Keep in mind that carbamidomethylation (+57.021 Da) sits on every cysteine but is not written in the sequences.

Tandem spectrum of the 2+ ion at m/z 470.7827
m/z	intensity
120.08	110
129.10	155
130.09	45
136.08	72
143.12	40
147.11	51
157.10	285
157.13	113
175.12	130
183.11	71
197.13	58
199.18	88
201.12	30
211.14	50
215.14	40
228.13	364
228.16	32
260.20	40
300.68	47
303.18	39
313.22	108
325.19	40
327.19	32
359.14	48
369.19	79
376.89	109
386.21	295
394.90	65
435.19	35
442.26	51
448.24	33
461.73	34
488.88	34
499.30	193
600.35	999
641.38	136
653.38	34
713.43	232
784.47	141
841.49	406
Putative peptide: VGAITLPNR (confident, 99%)
Mods: none | Precursor error: +0.7 ppm | Intensity explained: 72% | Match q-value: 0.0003 | Precursor neutral mass: 939.551 Da
Fragment assignments: 175.12 y1 | 386.21 y3 | 499.30 y4 | 600.35 y5 | 300.68 y5^2+ | 713.43 y6 | 784.47 y7 | 841.49 y8 | 157.10 b2 | 228.13 b3 | 442.26 b5 | 369.19 y3-NH3 | 129.10 a2 | 197.13 internal-IT-H2O | 211.14 internal-LP | 215.14 internal-IT | 325.19 internal-LPN

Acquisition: The digestion used trypsin. Acquired on LTQ Orbitrap Elite with HCD.